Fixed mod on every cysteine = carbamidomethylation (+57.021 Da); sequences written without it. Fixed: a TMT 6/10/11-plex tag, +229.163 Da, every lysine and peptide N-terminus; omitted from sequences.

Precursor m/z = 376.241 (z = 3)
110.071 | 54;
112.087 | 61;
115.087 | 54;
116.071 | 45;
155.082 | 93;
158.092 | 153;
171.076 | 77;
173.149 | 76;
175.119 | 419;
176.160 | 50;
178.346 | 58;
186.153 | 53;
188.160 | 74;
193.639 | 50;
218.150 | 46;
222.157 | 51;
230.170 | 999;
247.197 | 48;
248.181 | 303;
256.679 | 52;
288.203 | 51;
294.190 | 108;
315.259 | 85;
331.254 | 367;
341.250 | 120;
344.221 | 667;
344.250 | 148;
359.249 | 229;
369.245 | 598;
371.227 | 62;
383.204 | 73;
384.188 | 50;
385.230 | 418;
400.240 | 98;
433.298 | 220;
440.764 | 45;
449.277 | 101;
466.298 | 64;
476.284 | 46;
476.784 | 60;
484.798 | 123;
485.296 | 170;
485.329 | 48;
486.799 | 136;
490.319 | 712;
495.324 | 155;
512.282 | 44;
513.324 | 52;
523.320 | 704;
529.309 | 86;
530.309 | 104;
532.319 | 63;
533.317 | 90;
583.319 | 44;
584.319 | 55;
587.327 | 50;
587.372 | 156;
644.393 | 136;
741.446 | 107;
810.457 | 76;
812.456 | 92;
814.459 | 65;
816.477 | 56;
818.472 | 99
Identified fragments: 433.30 y2 | 490.32 y3 | 587.37 y4 | 294.19 y4++ | 644.39 y5 | 741.45 y6 | 371.23 y6++ | 193.64 b1++ | 359.25 y1-NH3 | 466.30 b2-NH3 | 523.32 b3-NH3 | 112.09 Imm-R-NH3 | 230.17 cleaved tag
Peptide: RPGPGGK
Probability correct: 99%
Mods: only the fixed ones | Elemental formula: C44[13C]8H89N13[15N]2O12 | Calculated monoisotopic mass: 1125.7024 Da | Bond coverage: 5 of 6 | Source protein: Protein PRRC2A (PRRC2A, P48634) | Order not fixed by the main ion series: G6-K7

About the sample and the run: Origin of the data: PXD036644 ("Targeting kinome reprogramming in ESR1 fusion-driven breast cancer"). The study's record names Homo sapiens and Mus musculus. Digestion protease: trypsin. Spectra were recorded on LTQ Orbitrap using HCD fragmentation.